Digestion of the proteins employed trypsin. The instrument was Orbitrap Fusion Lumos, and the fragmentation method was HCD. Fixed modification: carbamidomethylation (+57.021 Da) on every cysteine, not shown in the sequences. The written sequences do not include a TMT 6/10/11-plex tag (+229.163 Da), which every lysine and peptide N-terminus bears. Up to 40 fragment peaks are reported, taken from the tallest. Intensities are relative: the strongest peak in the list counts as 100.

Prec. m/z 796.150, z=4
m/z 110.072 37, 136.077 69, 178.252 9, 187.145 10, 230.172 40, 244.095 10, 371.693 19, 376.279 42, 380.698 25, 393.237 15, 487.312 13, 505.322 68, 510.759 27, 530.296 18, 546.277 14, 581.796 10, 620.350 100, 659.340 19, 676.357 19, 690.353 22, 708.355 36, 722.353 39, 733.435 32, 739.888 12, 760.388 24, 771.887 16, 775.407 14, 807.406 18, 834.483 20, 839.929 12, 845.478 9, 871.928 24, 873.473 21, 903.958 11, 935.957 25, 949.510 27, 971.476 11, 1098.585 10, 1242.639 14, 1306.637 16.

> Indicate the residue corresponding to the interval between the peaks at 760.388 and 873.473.
Gap of 113.085 observed, consistent with residue mass 113.084 for leucine or isoleucine (L/I).

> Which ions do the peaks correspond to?
376.279 (y(1)+), 505.322 (y(2)+), 620.350 (y(3)+), 733.435 (y(4)+), 834.483 (y(5)+), 949.510 (y(6)+), 393.237 (b(1)+), 530.296 (b(2)+), 659.340 (b(3)+), 760.388 (b(4)+), 380.698 (b(4)++), 873.473 (b(5)+), 510.759 (b(6)++), 546.277 (b(7)++), 581.796 (b(8)++), 1306.637 (b(10)+), 722.353 (b(11)++), 771.887 (b(12)++), 807.406 (b(13)++), 871.928 (b(14)++), 935.957 (b(15)++), 971.476 (b(16)++), 487.312 (y(2)-H2O+), 371.693 (b(4)-H2O++), 1098.585 (b(8)-CH4SO+), 1242.639 (b(10)-CH4SO+), 845.478 (a(5)+), 244.095 (internal-QD), 110.072 (imm(H)), 136.077 (imm(Y)), 230.172 (cleaved tag)

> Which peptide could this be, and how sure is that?
YHETIM(+15.99)AASGHVAEQAYQDTLDEK
Confidence in the match: 99%

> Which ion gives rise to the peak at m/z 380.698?
m/z 380.698, ion b(4)++, the first 4 residues (YHET), charge 2+.

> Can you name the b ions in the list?
b1, b2, b3, b4, b5, b6, b7, b8, b10, b11, b12, b13, b14, b15 and b16.

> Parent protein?
Hydrogenase (NiFe) small subunit HydA (Dhaf_2743, B8FWF7), residues 86 to 109.

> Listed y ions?
y1, y2, y3, y4, y5 and y6.